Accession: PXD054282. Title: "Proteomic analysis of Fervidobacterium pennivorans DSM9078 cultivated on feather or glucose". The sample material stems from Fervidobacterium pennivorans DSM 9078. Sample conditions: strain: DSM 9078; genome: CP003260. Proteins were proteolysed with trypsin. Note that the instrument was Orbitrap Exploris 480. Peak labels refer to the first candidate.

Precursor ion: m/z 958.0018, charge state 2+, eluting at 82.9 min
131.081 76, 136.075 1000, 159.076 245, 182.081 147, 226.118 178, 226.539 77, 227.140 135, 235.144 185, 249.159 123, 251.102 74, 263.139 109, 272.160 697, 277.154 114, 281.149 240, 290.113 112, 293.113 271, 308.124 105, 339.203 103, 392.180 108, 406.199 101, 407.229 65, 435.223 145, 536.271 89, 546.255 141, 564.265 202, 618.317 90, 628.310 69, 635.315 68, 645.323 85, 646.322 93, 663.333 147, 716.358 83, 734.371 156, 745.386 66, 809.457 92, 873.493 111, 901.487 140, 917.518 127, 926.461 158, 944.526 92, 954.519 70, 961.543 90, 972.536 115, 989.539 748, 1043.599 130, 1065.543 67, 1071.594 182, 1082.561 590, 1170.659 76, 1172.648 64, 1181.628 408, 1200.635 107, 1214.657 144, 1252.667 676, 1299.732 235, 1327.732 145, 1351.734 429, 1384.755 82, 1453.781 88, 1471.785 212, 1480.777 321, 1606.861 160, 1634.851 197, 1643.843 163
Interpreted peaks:
136.075: Imm-Y
989.539: b9
272.160: b3
1252.667: y11
1082.561: y9
1351.734: y12
1181.628: y10
1480.777: y13
293.113: int(YE)
159.076: b2
281.149: y2
1299.732: a12
1471.785: b14
564.265: b5
1634.851: b15
226.118: int(PQ)
1643.843: y14
1606.861: a15
926.461: y8
734.371: b7
663.333: b6
182.081: y1
435.223: b4
1327.732: b12
1214.657: b11
546.255: b5-H2O
249.159: int(LY-CO)
277.154: int(LY)
290.113: int(GSY-H2O)
263.139: y2-H2O
392.180: int(YEV)
308.124: int(GSY)
339.203: int(PQI)
406.199: int(LYE)
646.322: int(PQIGSY)
961.543: a9
536.271: a5
1453.781: b14-H2O
645.323: b6-H2O
716.358: b7-H2O
1384.755: b13
131.081: a2
251.102: int(SY)
1065.543: y9-NH3
407.229: a4
Candidate: SALYEVAVRPQIGSYVY (secure)
Mods: none
Theoretical neutral mass: 1913.9887 Da
Mass error: +0.2 ppm
Intensity explained: 83%
Backbone bonds with an ion: 14 of 16
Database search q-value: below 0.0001
Source protein: Pyruvate synthase subunit PorA (Ferpe_1201, H9UCP6)
Position in protein: 337-353
Species: Fervidobacterium pennivorans
Observed mass: 1913.989 Da
Cleavage: one end was not made by the enzyme